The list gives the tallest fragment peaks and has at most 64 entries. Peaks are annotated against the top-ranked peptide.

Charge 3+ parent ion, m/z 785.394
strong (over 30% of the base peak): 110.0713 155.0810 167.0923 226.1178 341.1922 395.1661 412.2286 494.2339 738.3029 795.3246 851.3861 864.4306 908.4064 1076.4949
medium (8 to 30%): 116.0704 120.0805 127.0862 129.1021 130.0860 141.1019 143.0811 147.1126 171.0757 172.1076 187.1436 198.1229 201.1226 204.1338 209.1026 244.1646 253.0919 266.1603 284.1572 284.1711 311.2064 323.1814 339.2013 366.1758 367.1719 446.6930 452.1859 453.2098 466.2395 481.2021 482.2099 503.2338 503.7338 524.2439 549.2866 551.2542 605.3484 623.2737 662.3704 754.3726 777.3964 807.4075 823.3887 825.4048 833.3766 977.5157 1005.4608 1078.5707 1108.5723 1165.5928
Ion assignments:
147.1126 → y1
341.1922 → y2
412.2286 → y3
549.2866 → y4
662.3704 → y5
777.3964 → y6
864.4306 → y7
977.5157 → y8
1165.5928 → y10
143.0811 → b2
395.1661 → b4
494.2339 → b5
623.2737 → b6
738.3029 → b7
851.3861 → b8
1005.4608 → b10
503.2338 → b10++
1076.4949 → b11
129.1021 → y1-H2O
130.0860 → y1-NH3
323.1814 → y2-H2O
833.3766 → b8-H2O
367.1719 → a4
466.2395 → a5
823.3887 → a8
127.0862 → internal PG-CO
155.0810 → internal PG
201.1226 → internal LS
209.1026 → internal HA
226.1178 → internal PGA
253.0919 → internal DH
339.2013 → internal LPGA
366.1758 → internal HVE
453.2098 → internal SDLH
481.2021 → internal DHVE
110.0713 → H immonium
503.7338 → b10++ isotope
Peptide call: AADHVEDLPGALSTLSDLHAH[Carbamidomethyl]K - favoured

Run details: Source organism: Rattus norvegicus. Peptides were generated by digestion with trypsin.